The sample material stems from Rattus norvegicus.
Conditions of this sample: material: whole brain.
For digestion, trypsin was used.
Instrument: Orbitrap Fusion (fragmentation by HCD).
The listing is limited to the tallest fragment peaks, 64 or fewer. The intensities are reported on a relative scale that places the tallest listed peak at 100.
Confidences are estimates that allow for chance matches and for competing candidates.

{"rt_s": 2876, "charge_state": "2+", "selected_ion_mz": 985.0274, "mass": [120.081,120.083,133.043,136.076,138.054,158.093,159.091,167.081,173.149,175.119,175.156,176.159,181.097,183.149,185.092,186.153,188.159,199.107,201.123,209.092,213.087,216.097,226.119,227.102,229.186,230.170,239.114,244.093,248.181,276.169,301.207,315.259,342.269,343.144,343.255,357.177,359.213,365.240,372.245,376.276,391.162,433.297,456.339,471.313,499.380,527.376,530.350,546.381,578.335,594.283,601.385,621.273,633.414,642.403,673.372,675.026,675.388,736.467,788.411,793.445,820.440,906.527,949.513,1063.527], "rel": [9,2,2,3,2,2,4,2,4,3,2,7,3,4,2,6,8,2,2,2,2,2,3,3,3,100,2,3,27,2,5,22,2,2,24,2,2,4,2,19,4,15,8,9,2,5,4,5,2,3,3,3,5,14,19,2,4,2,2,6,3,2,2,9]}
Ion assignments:
230.170,cleaved tag
343.255,b1
315.259,a1
673.372,b4
376.276,y1
433.297,y2
471.313,b2
120.081,immonium F
1063.527,b7
793.445,y5
633.414,y4
546.381,y3
530.350,a3
391.162,int(DFQ)
820.440,b5
133.043,immonium C(cam)
906.527,y6
357.177,int(QDL)
Best match: (+229.16)-LQSDFQDLC(+57.02)SIGK(+229.16)
Assignment confidence: confident
Alternatives: none in contention
Formula: C80[13C]8H143N19[15N]2O27S
Intensity explained: 60%
Bonds covered: 10 of 12
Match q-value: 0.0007
Residues whose order the peaks leave open: S3-D4, Q6-D7